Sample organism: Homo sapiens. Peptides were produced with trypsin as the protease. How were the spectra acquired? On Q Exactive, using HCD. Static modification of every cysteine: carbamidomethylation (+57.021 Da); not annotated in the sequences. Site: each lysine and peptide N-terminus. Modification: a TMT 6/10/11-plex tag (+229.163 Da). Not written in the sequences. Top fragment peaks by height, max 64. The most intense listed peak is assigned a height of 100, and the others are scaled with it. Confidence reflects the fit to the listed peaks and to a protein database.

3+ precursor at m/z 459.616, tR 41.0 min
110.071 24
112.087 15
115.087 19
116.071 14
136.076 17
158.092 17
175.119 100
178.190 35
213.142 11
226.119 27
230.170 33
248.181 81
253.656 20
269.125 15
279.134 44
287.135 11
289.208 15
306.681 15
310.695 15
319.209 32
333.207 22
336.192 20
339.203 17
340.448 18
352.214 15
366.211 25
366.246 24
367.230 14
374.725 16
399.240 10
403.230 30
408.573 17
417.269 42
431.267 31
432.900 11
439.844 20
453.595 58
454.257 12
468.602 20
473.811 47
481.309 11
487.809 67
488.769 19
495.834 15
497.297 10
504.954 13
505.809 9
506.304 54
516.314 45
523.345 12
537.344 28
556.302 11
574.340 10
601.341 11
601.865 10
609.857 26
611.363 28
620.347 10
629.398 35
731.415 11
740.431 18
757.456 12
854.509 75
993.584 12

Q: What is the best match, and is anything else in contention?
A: HRPQLLVER (confident, 99%)

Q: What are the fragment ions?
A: 110.071 imm H; 112.087 imm R-NH3; 158.092 y1-NH3; 175.119 y1; 226.119 int PQ; 230.170 cleaved tag; 253.656 b2-NH3++; 287.135 y2-NH3; 310.695 b3++; 339.203 int PQL; 366.211 b4-NH3++; 367.230 b1; 374.725 b4++; 403.230 y3; 431.267 b5++; 487.809 b6++; 497.297 y8-NH3++; 505.809 y8++; 506.304 b2-NH3; 516.314 y4; 537.344 b7++; 601.865 b8++; 629.398 y5; 731.415 b4-NH3; 740.431 y6-NH3; 757.456 y6; 854.509 y7; 993.584 y8-NH3